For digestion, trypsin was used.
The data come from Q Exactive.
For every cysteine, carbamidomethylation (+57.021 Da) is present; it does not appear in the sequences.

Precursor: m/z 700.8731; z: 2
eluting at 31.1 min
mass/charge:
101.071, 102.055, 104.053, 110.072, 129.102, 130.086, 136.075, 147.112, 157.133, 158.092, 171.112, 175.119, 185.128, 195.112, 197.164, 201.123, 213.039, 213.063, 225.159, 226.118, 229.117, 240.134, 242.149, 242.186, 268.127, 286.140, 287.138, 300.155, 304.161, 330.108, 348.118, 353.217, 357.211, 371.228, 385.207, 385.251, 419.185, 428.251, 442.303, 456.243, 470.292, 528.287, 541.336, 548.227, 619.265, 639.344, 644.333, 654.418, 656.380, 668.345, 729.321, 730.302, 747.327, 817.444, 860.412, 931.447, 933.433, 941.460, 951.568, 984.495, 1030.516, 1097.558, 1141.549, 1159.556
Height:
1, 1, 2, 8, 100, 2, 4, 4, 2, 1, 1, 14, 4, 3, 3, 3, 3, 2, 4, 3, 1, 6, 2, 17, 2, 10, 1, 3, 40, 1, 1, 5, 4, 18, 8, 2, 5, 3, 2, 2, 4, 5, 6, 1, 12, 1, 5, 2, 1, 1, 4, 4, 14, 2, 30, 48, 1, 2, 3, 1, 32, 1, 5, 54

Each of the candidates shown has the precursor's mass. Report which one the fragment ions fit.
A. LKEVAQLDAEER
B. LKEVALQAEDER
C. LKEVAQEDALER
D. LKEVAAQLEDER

B
Counting the matched b and y ions gives 12 for A, 16 for B, 12 for C and 13 for D.

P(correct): 99%
Fragment ions: imm(Q) (101.071) | imm(E) (102.055) | internal-AL-28 (157.133) | y1-17 (158.092) | internal-VA (171.112) | y1 (175.119) | internal-AL (185.128) | internal-EV-28 (201.123) | b2-17 (225.159) | internal-EV (229.117) | internal-LQ (242.149) | b2 (242.186) | y2-17 (287.138) | internal-EVA (300.155) | y2 (304.161) | b3-18 (353.217) | internal-KEV (357.211) | b3 (371.228) | y3 (419.185) | internal-KEVA (428.251) | a4 (442.303) | b4 (470.292) | b5 (541.336) | y4 (548.227) | y5 (619.265) | y11(2+) (644.333) | b6 (654.418) | y6-18 (729.321) | y6-17 (730.302) | y6 (747.327) | y7 (860.412) | y8 (931.447) | y9 (1030.516) | y10-18 (1141.549) | y10 (1159.556)